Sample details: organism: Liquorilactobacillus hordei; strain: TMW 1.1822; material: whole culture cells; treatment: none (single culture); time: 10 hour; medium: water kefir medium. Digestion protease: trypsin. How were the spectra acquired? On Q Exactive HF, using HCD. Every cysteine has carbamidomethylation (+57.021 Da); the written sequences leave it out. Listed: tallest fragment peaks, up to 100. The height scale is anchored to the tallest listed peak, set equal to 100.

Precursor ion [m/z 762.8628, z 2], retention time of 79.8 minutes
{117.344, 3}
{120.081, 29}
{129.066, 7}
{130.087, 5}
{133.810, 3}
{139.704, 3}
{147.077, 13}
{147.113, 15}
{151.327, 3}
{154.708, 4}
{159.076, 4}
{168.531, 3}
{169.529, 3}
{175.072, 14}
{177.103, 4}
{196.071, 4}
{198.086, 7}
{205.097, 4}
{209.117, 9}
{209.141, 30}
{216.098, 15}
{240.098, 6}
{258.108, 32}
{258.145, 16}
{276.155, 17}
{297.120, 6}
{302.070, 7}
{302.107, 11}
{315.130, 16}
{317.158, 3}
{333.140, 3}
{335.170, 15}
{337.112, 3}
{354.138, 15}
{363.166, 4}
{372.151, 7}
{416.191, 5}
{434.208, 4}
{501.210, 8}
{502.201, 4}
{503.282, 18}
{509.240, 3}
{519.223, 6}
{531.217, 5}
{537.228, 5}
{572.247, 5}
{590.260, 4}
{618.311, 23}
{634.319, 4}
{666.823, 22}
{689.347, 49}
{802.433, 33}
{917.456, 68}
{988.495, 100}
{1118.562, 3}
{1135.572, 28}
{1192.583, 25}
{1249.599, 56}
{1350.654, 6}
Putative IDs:
1) SSTGGFADLADNIEK 0.99
Chemical formula: C64H101N17O26 | Calculated mass: 1523.7104 Da | Matched intensity: 78% | Taxon: Liquorilactobacillus hordei | Neutral mass: 1523.711 Da | Order taken from the database: N12-I13
What each peak is:
147.113 → y(1)
276.155 → y(2)
503.282 → y(4)
618.311 → y(5)
689.347 → y(6)
802.433 → y(7)
917.456 → y(8)
988.495 → y(9)
1135.572 → y(10)
1192.583 → y(11)
1249.599 → y(12)
1350.654 → y(13)
175.072 → b(2)
333.140 → b(4)
537.228 → b(6)
130.087 → y(1)-NH3
258.145 → y(2)-H2O
666.823 → y(13)-H2O²⁺
258.108 → b(3)-H2O
315.130 → b(4)-H2O
372.151 → b(5)-H2O
519.223 → b(6)-H2O
590.260 → b(7)-H2O
147.077 → a(2)
159.076 → internal TG
177.103 → internal GF-CO
198.086 → internal TGG-H2O
205.097 → internal GF
216.098 → internal TGG
363.166 → internal TGGF
120.081 → imm F